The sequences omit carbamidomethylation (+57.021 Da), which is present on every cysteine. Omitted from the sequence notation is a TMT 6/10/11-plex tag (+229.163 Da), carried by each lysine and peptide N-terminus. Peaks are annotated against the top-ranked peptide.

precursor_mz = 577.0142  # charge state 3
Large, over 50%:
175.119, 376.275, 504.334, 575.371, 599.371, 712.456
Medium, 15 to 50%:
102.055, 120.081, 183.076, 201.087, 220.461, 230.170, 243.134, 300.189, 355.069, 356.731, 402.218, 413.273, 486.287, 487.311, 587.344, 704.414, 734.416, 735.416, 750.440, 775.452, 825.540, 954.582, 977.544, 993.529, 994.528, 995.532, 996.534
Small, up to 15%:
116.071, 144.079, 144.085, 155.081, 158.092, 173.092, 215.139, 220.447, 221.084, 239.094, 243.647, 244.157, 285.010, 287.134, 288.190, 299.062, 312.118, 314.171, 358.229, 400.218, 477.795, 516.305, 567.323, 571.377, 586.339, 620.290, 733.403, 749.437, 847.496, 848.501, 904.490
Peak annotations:
ion	m/z
y1 +K	376.275
y2 +Q	504.334
y3 +A	575.371
y3 2+	288.190
y4 +E	704.414
y5 +A	775.452
y6 +E	904.490
b1 +Q	358.229
b2 +Q	486.287
b3 +L	599.371
b4 +I	712.456
b5 +I	825.540
b6 +E	954.582
y2-NH3	487.311
y2-NH3 2+	244.157
a3	571.377
int. IEA	314.171
immonium E	102.055
whole tag	230.170
Interpretation: QQLIIEAEAQK, almost certain, 99%
PTMs: only the fixed ones | Error: +1.2 ppm | Precursor neutral mass: 1728.021 Da

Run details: The material is from Oceanidesulfovibrio marinus. Sample conditions: run type: fraction series; strain: CS1; material: cells. Protein cleavage by trypsin. MS2 spectra: HCD, acquired on Q Exactive Plus.